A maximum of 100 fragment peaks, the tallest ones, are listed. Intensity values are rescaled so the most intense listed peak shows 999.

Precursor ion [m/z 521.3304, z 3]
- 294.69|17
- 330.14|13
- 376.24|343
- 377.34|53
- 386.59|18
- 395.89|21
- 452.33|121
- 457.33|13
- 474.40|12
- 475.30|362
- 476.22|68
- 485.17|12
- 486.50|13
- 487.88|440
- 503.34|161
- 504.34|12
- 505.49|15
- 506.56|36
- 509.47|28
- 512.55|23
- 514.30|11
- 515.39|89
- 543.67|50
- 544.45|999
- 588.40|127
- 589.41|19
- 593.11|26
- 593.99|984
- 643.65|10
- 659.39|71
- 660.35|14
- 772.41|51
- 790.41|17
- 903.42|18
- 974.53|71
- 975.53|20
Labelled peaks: 544.45 b8++; 593.99 b9++; 487.88 b7++; 475.30 y2; 376.24 y1; 588.40 y3; 452.33 b6++ or y6-H2O++; 515.39 p-H2O+++; 974.53 b7; 659.39 y4; 476.22 y2 isotope; 377.34 y1 isotope; 975.53 b7 isotope; 589.41 y3 isotope; 660.35 y4 isotope
Sequence: (tmt)-AIRADFALVK(tmt)
P(correct): 90%
Formula: C67[13C]8H126N16[15N]2O17; Calculated monoisotopic mass: 1560.9757 Da; Source protein: Succinyl-CoA:3-ketoacid coenzyme A transferase 2, mitochondrial (OXCT2, Q9BYC2); Organism: Homo sapiens

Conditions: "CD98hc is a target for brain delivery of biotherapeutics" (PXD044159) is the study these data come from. The material is from Homo sapiens. Digestion of the proteins employed trypsin. Instrument used: Orbitrap Fusion. Fragmentation used: CID. Expect fragment mass errors of up to 0.5 m/z.